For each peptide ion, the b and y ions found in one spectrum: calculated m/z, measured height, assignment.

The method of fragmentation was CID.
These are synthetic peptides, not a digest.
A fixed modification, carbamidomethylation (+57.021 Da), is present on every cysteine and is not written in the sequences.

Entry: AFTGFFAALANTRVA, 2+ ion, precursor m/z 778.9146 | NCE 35
219.113 1 (b2)
320.160 1 (b3)
345.224 5 (y3)
377.182 1 (b4)
408.240 1 (y8^2)
446.272 9 (y4)
517.293 1 (y10^2)
524.250 8 (b5)
560.315 30 (y5)
619.338 3 (y12^2)
631.352 36 (y6)
669.862 3 (y13^2)
671.319 10 (b6)
684.857 73 (b13^2)
734.391 100 (b14^2)
742.356 13 (b7)
743.396 6 (y14^2)
744.436 22 (y7)
813.393 10 (b8)
815.473 17 (y8)
886.510 12 (y9)
926.477 27 (b9)
997.514 26 (b10)
1033.579 14 (y10)
1111.557 8 (b11)
1180.647 2 (y11)
1212.605 6 (b12)
1237.669 2 (y12)
1338.716 2 (y13)
1368.706 16 (b13)

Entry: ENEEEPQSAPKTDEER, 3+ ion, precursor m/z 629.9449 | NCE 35
217.106 1 (y3^2)
244.093 2 (b2)
304.162 13 (y2)
325.143 1 (y5^2)
373.135 1 (b3)
389.190 2 (y6^2)
433.204 8 (y3)
437.717 28 (y7^2)
473.235 15 (y8^2)
502.178 1 (b4)
516.751 22 (y9^2)
548.231 3 (y4)
580.781 5 (y10^2)
620.278 18 (b11^2)
649.279 4 (y5)
693.828 100 (y12^2)
728.273 1 (b6)
728.315 1 (b13^2)
758.350 61 (y13^2)
777.374 1 (y6)
792.837 2 (b14^2)
822.871 30 (y14^2)
856.332 1 (b7)
857.358 1 (b15^2)
874.427 23 (y7)
879.892 1 (y15^2)
943.364 1 (b8)
945.464 4 (y8)
1014.401 1 (b9)
1032.496 15 (y9)
1111.454 1 (b10)
1160.554 1 (y10)
1239.549 1 (b11)

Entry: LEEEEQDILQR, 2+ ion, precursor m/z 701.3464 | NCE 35
243.134 15 (b2)
303.178 30 (y2)
372.177 11 (b3)
386.719 3 (y6^2)
416.262 100 (y3)
451.241 2 (y7^2)
501.219 16 (b4)
529.346 26 (y4)
580.283 25 (y9^2)
630.262 21 (b5)
644.373 56 (y5)
644.804 56 (y10^2)
758.320 16 (b6)
772.431 44 (y6)
873.347 20 (b7)
901.474 44 (y7)
986.431 48 (b8)
1030.516 32 (y8)
1099.515 28 (b9)
1159.559 47 (y9)
1227.574 22 (b10)
1288.602 2 (y10)

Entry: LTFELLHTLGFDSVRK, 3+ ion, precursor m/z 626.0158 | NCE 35
215.139 3 (b2)
245.161 2 (y4^2)
302.674 1 (y5^2)
362.207 1 (b3)
376.208 1 (y6^2)
402.282 1 (y3)
404.719 2 (y7^2)
461.261 3 (y8^2)
478.266 2 (b8^2)
489.314 5 (y4)
491.250 6 (b4)
563.319 2 (b10^2)
580.315 9 (y10^2)
604.334 10 (b5)
604.341 10 (y5)
636.853 7 (b11^2)
636.857 7 (y11^2)
693.399 14 (y12^2)
694.366 3 (b12^2)
717.418 2 (b6)
751.410 3 (y6)
757.920 18 (y13^2)
787.417 2 (b14^2)
808.431 9 (y7)
831.454 100 (y14^2)
854.477 3 (b7)
865.467 5 (b15^2)
881.978 23 (y15^2)
921.515 1 (y8)
955.525 2 (b8)
1022.563 1 (y9)
1068.609 1 (b9)
1125.630 1 (b10)
1159.622 1 (y10)
1272.699 1 (b11)
1272.706 1 (y11)
1387.726 1 (b12)
1474.758 1 (b13)
1514.833 1 (y13)

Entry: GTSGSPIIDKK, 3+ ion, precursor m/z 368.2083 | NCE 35
138.108 2 (y2^2)
147.113 1 (y1)
159.076 7 (b2)
195.621 1 (y3^2)
246.108 1 (b3)
252.163 2 (y4^2)
275.208 4 (y2)
303.130 1 (b4)
308.705 1 (y5^2)
390.162 2 (b5)
390.235 2 (y3)
400.747 1 (y7^2)
429.258 7 (y8^2)
472.774 100 (y9^2)
478.756 1 (b10^2)
487.215 2 (b6)
503.319 9 (y4)
523.298 1 (y10^2)
600.299 1 (b7)
616.403 1 (y5)
713.383 1 (b8)
713.456 1 (y6)
800.488 1 (y7)
828.410 1 (b9)
857.509 1 (y8)

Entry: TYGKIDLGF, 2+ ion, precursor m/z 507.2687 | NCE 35
166.086 5 (y1)
223.108 6 (y2)
265.118 23 (b2)
282.163 1 (b5^2)
322.140 1 (b3)
336.192 2 (y3)
346.703 1 (y6^2)
396.219 1 (b7^2)
424.729 2 (b8^2)
450.235 2 (b4)
451.219 1 (y4)
456.745 4 (y8^2)
563.319 2 (b5)
564.303 2 (y5)
678.346 3 (b6)
692.398 2 (y6)
749.419 100 (y7)
791.430 10 (b7)
848.451 12 (b8)
912.483 2 (y8)